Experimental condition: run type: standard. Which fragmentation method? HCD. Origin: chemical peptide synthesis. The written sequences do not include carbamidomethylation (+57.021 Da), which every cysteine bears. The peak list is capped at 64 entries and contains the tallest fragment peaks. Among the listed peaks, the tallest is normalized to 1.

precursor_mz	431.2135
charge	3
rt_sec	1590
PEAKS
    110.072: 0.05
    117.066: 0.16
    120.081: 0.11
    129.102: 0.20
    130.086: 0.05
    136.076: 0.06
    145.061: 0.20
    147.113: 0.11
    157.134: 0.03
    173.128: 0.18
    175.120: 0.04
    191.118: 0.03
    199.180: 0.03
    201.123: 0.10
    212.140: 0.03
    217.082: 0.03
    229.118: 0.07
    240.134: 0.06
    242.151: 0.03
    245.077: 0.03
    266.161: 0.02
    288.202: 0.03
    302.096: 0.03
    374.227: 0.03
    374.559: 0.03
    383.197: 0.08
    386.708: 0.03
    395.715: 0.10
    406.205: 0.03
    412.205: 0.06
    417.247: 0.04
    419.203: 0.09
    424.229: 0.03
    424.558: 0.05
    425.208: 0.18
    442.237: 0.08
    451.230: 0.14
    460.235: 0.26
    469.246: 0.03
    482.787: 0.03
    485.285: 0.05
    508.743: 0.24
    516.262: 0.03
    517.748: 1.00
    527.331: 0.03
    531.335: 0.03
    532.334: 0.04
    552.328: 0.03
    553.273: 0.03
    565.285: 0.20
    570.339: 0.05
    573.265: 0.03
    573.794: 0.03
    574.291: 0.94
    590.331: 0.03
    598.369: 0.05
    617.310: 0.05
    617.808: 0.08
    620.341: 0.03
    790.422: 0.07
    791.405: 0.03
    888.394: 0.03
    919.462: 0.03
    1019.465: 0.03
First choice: GSLDEGYKASHK
Reliability: 0.99
Chemical formula: C55H86N16O20; Error: -1.4 ppm; Neutral mass: 1290.619 Da; Residues whose order the peaks leave open: G6-Y7, A9-H11
Explained peaks:
147.113 → y1
442.237 → y4
570.339 → y5
790.422 → y7
395.715 → y7^2
919.462 → y8
460.235 → y8^2
517.748 → y9^2
574.291 → y10^2
383.197 → y10^3
617.808 → y11^2
412.205 → y11^3
145.061 → b2
573.265 → b11^2
129.102 → y1-H2O
130.086 → y1-NH3
266.161 → y2-H2O
424.229 → y4-H2O
552.328 → y5-H2O
386.708 → y7-H2O^2
451.230 → y8-H2O^2
508.743 → y9-H2O^2
565.285 → y10-H2O^2
240.134 → b3-H2O
117.066 → a2
425.208 → prec-H2O^3
173.128 → internal-SL-CO
201.123 → internal-SL
217.082 → internal-DE-CO
229.118 → internal-LD
245.077 → internal-DE
302.096 → internal-DEG
110.072 → imm H
136.076 → imm Y